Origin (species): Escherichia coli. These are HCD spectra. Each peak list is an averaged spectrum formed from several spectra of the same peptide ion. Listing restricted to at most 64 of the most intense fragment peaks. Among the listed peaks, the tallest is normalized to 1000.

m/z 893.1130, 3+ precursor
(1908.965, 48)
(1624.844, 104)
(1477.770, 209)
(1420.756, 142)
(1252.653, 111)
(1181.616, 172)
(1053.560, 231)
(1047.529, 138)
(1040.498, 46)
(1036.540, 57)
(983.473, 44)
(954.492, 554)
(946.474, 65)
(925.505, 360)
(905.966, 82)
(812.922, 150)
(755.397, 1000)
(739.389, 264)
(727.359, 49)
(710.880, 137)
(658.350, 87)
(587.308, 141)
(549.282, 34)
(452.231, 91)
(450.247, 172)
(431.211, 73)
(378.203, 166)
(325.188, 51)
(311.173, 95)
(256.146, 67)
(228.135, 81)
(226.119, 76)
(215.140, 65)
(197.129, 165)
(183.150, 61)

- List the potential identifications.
  GGIPVC[Carbamidomethyl]WPWFGPAAQQGLPAHGFAR [firm, 99%]

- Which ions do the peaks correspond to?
  450.247 -> y4, 587.308 -> y5, 658.350 -> y6, 755.397 -> y7, 378.203 -> y7^2, 925.505 -> y9, 1053.560 -> y10, 1181.616 -> y11, 1252.653 -> y12, 1420.756 -> y14, 710.880 -> y14^2, 1477.770 -> y15, 739.389 -> y15^2, 1624.844 -> y16, 812.922 -> y16^2, 905.966 -> y17^2, 954.492 -> y18^2, 1047.529 -> y19^2, 228.135 -> b3, 325.188 -> b4, 1036.540 -> y10-NH3, 197.129 -> internal PV, 226.119 -> internal GPA, 431.211 -> internal PWF

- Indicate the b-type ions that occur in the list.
  b3 and b4.

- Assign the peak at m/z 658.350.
  m/z 658.350 is labelled y6, which refers to the last 6 residues (AHGFAR), charge 1+.